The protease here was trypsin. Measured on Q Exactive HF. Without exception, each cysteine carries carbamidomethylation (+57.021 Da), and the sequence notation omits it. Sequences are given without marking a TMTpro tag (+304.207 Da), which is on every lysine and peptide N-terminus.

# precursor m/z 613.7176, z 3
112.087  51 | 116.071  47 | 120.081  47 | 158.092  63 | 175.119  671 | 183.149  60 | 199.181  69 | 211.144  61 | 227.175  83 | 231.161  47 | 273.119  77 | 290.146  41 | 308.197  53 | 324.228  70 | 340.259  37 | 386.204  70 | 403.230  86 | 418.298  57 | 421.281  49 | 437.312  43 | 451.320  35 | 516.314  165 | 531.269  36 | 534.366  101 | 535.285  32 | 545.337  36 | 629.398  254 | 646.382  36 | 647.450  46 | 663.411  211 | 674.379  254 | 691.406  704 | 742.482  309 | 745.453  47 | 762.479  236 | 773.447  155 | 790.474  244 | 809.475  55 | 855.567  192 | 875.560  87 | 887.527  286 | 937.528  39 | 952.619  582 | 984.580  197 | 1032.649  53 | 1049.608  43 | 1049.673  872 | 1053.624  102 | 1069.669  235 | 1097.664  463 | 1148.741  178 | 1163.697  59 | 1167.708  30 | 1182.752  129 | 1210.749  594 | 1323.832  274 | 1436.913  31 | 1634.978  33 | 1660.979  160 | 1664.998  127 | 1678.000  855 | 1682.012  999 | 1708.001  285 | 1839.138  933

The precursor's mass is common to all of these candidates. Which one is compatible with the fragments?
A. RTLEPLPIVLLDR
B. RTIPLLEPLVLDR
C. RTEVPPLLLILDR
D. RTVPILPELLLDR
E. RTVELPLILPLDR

(C)
Count the b and y ions that match: 9 for A, 7 for B, 19 for C, 10 for D and 8 for E.

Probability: 0.99
Marked peaks:
y1 +R: 175.119
y2 +D: 290.146
y3 +L: 403.230
y4 +I: 516.314
y5 +L: 629.398
y6 +L: 742.482
y7 +L: 855.567
y8 +P: 952.619
y9 +P: 1049.673
y10 +V: 1148.741
b1(2+) +R: 231.161
b3 +TE: 691.406
b4 +V: 790.474
b5 +P: 887.527
b6 +P: 984.580
b7 +L: 1097.664
b8 +L: 1210.749
b9 +L: 1323.832
b10 +I: 1436.913
y1-17: 158.092
y2-17: 273.119
y3-17: 386.204
y9-17: 1032.649
b2-17: 545.337
b3-17: 674.379
b4-17: 773.447
a2: 534.366
a3: 663.411
a4: 762.479
a7: 1069.669
a8: 1182.752
precursor: 1839.138
internal PL-28: 183.149
internal LL-28: 199.181
internal PL: 211.144
internal LL: 227.175
internal PPL: 308.197
internal PLL: 324.228
internal LLL: 340.259
internal PPLL: 421.281
internal PLLL: 437.312
internal PPLLLI: 647.450
immonium R-17: 112.087